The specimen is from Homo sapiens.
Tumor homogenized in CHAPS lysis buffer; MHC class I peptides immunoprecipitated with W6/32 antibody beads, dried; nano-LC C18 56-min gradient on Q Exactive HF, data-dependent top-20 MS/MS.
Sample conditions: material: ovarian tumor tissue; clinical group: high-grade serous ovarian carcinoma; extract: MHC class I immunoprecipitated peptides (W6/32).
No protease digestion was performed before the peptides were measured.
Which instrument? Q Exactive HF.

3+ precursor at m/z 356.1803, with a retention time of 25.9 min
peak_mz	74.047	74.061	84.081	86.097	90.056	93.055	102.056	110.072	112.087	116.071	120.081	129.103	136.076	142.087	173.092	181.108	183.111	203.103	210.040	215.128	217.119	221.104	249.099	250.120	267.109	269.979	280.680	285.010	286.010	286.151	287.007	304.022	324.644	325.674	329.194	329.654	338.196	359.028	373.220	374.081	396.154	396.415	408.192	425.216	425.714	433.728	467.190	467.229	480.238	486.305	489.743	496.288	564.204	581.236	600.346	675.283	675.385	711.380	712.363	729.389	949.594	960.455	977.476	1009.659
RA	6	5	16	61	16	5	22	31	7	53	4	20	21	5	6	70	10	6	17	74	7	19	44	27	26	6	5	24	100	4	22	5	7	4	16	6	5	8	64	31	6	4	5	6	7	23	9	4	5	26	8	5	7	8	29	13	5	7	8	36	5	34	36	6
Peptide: AEHENLRTP
Conf.: firm
Modifications: none
Chemical formula: C44H71N15O16
Theoretical neutral mass: 1065.5203 Da
Mass error: -1.2 ppm
Intensity explained: 39%
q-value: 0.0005
Protein's organism: Homo sapiens
Neutral mass: 1065.519 Da
Ion assignments: y1 at 116.071; y2 at 217.119; y3 at 373.220; y4 at 486.305; y5 at 600.346; y6 at 729.389; y7 2+ at 433.728; b4 at 467.190; b5 at 581.236; b7 2+ at 425.714; y6-H2O at 711.380; y6-NH3 at 712.363; y7-NH3 2+ at 425.216; y8-H2O at 977.476; b5-NH3 at 564.204; b8-H2O 2+ at 467.229; a2 at 173.092; internal EHE at 396.154; imm. T at 74.061; imm. L/I at 86.097; imm. E at 102.056; imm. H at 110.072; imm. R-NH3 at 112.087